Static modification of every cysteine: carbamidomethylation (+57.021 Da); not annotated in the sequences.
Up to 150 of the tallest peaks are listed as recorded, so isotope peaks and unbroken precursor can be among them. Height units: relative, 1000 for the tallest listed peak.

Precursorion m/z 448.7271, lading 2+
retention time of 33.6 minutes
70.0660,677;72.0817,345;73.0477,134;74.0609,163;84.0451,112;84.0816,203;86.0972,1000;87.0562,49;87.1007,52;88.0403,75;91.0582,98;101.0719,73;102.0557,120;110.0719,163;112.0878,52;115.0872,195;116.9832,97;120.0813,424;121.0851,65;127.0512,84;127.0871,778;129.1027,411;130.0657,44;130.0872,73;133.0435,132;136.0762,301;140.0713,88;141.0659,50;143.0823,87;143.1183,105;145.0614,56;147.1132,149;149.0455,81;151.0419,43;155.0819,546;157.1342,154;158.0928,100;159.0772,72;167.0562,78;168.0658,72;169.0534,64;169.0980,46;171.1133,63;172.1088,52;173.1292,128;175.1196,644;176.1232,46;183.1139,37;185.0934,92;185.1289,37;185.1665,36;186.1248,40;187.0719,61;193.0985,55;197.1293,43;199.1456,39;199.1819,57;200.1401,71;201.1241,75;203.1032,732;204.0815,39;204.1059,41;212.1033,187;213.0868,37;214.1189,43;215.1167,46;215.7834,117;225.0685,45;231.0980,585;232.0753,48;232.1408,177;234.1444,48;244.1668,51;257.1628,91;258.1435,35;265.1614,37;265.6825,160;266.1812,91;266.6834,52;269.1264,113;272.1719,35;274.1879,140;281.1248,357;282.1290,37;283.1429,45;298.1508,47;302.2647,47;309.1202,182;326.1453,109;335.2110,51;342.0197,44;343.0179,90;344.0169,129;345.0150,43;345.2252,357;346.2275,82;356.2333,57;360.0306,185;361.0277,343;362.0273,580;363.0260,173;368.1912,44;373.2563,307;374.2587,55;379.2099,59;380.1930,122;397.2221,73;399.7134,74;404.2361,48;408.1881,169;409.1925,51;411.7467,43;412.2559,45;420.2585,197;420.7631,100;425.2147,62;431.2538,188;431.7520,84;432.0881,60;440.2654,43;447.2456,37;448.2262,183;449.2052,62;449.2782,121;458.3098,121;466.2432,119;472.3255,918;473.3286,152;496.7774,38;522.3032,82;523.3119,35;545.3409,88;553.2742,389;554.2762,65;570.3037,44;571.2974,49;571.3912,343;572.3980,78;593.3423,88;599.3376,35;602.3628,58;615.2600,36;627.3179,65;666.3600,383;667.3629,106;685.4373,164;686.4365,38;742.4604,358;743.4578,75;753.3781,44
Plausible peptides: {"TELSSGFR": "secure, 99%"}
Modifications: none | Formula: C38H61N11O14 | Theoretical neutral mass: 895.4399 Da | Error: -0.3 ppm | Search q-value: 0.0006 | Protein: Hypoxanthine phosphoribosyltransferase (Esi_0002_0301, D7FQD8) | Organism: Ectocarpus siliculosus
Annotation:
| m/z | ion |
|---|---|
| 86.0972 | imm. L/I |
| 203.1032 | a2+ |
| 175.1196 | y1+ |
| 231.0980 | b2+ |
| 120.0813 | imm. F |
| 553.2742 | y5+ |
| 666.3600 | y6+ |
| 74.0609 | a1+ |
| 102.0557 | imm. E |
| 466.2432 | y4+ |
| 84.0451 | imm. E-H2O |
| 667.3629 | y6+ M+1 |
| 158.0928 | y1-NH3+ |
| 554.2762 | y5+ M+1 |
| 121.0851 | imm. F M+1 |
| 379.2099 | y3+ |
| 112.0878 | imm. R-NH3 |
| 87.1007 | imm. L/I M+1 |
| 176.1232 | y1+ M+1 |
| 204.1059 | a2+ M+1 |
| 213.0868 | b2-H2O+ |
Probable second peptide in the scan: GPGNVVVVR, charge 2, m/z 448.77; its peaks: b2+ 155.0819, b3+ 212.1033, y2+ 274.1879, b4+ 326.1453, y3+ 373.2563, b5+ 425.2147, y4+ 472.3255, y5+ 571.3912, y6+ 685.4373, y7+ 742.4604

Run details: The sample derives from Ectocarpus siliculosus. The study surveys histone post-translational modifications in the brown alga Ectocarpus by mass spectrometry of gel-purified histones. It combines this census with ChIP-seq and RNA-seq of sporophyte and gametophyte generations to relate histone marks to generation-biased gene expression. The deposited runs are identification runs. The sample: strain: Ec32; material: histones from isolated nuclei; extract: acid-extracted histones, SDS-PAGE gel band, protease digest. Digestion protease: trypsin. The measurements used Q Exactive HF-X as the mass spectrometer and HCD for fragmentation.